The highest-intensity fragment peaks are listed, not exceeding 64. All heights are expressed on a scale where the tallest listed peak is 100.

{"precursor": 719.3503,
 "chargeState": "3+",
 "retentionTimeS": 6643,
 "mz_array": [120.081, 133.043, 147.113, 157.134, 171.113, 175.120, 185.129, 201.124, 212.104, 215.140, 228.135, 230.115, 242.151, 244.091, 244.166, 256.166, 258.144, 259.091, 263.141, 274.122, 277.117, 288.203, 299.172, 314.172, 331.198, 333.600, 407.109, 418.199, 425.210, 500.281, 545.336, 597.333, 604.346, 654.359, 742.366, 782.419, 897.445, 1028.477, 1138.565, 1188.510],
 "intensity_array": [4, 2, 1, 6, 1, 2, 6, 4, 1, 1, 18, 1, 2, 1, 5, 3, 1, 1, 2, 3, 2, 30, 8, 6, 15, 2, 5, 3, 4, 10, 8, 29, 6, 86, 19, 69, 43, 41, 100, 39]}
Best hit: ALEVEEALLC[Carbamidomethyl]MDGAGPPDLR (confidence 99%)
Modified residues: carbamidomethylation on C10 | Molecular formula: C91H150N24O32S2 | Share of listed intensity explained: 69% | Cleavages seen: 12 of 19 | Protein match: Thymidine phosphorylase (TYMP, P19971) | Location: 284-303 | Taxon: Homo sapiens | Measured neutral mass: 2155.029 Da | Residues the ladder does not order: A1-L2, V4-A7, G13-A14, P17-D18
Ions assigned: 654.36 y(6), 782.42 y(8), 897.45 y(9), 1028.48 y(10), 1188.51 y(11), 288.20 y(2), 597.33 y(5), 742.37 b(7), 500.28 y(4), 299.17 y(5)++, 185.13 b(2), 157.13 a(2), 314.17 b(3), 407.11 internal-C[Carbamidomethyl]MD, 274.12 internal-LC[Carbamidomethyl], 175.12 y(1), 133.04 Imm-C(cam), 259.09 internal-EE

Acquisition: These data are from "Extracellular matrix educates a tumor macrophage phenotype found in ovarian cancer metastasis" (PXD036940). Organism(s): Homo sapiens. Experimental condition: clinical group: ovarian cancer metastasis; extract: ECM enrichment, urea solubilization, trypsin digest. The peptides come from proteins digested with trypsin. Acquisition was done on Q Exactive.